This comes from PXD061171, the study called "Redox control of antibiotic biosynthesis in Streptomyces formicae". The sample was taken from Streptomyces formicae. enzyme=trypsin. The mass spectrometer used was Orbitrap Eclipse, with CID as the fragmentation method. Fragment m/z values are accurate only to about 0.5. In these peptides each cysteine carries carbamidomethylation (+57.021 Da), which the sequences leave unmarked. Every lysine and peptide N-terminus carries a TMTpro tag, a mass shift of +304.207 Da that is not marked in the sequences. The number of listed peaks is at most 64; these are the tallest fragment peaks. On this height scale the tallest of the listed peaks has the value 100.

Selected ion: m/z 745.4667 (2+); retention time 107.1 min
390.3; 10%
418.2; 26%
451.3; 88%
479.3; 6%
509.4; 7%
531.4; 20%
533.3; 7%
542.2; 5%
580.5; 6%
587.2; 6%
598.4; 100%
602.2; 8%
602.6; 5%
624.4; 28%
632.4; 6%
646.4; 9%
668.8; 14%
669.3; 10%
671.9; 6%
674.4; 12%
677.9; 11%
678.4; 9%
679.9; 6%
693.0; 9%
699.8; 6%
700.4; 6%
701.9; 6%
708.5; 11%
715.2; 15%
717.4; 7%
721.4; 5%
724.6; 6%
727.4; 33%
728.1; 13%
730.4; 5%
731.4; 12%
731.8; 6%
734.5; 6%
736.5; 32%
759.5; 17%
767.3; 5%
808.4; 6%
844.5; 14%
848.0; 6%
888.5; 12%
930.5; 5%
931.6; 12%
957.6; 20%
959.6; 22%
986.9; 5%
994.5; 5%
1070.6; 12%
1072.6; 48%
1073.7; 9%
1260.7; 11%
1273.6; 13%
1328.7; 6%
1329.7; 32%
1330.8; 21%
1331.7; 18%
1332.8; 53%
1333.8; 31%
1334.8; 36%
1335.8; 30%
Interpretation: LLAEILISASR, probability 99%
Modifications: only the fixed ones; Molecular formula: C61[13C]7H121N15[15N]2O19; Calculated monoisotopic mass: 1488.9200 Da; Backbone bonds with an ion: 7 of 10; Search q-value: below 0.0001; Source protein: Phosphoribosylformylglycinamidine synthase subunit PurL (purL, A0A291QBA2); Residues: 627-637; Species: Streptomyces formicae; Residues the ladder does not order: S8-R11
Ion assignments: 533.3 -> y5 | 646.4 -> y6 | 759.5 -> y7 | 888.5 -> y8 | 959.6 -> y9 | 1072.6 -> y10 | 418.2 -> b1 | 531.4 -> b2 | 731.4 -> b4 | 844.5 -> b5 | 957.6 -> b6 | 1070.6 -> b7 | 390.3 -> a1 | 736.5 -> precursor-H2O++ | 1073.7 -> y10 isotope